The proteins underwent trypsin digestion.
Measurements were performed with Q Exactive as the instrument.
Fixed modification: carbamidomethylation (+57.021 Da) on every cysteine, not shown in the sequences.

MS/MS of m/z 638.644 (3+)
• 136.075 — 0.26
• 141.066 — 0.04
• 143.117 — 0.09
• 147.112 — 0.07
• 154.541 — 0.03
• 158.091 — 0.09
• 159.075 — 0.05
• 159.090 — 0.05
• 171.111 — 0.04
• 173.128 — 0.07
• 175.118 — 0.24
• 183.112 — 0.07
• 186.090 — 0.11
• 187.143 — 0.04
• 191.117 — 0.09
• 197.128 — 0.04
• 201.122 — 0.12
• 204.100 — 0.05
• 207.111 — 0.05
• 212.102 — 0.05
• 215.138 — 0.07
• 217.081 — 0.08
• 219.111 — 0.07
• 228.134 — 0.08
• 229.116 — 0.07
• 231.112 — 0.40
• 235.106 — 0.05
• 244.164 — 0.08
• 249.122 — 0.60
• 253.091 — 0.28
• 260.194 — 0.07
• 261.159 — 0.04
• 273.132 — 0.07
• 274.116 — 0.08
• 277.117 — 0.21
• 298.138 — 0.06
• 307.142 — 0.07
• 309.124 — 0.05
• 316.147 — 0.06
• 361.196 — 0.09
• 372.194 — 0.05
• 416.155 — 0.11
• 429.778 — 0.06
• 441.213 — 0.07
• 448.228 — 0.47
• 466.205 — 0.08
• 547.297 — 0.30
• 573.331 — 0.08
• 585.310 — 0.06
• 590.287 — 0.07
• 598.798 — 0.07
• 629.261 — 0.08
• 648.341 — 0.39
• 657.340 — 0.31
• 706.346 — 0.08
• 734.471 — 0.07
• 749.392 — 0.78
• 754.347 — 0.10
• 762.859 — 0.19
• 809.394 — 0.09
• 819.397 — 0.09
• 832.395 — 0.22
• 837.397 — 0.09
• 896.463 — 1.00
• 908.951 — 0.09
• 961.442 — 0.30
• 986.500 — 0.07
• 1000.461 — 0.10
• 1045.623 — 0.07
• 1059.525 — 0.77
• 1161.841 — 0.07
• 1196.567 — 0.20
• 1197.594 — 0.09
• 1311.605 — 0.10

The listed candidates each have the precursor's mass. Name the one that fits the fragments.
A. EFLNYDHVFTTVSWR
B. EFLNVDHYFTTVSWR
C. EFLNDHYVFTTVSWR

Result: B, EFLNVDHYFTTVSWR.

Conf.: 0.99
Labelled peaks: 136.075 is imm(Y), 158.091 is y1-NH3+, 159.090 is imm(W), 173.128 is int(TV-CO), 175.118 is y1+, 183.112 is int(TV-H2O), 201.122 is int(TV), 228.134 is int(LN), 249.122 is a2+, 253.091 is int(DH), 261.159 is int(FL), 274.116 is int(SW), 277.117 is b2+, 361.196 is y2+, 372.194 is b3-H2O+, 416.155 is int(DHY), 448.228 is y3+, 466.205 is int(NVDH), 547.297 is y4+, 585.310 is b5-H2O+, 590.287 is y9-NH3++, 598.798 is y9++, 648.341 is y5+, 749.392 is y6+, 754.347 is y12-NH3++, 762.859 is y12++, 819.397 is y13++, 837.397 is b7-H2O+, 896.463 is y7+, 1000.461 is b8-H2O+, 1059.525 is y8+, 1196.567 is y9+, 1311.605 is y10+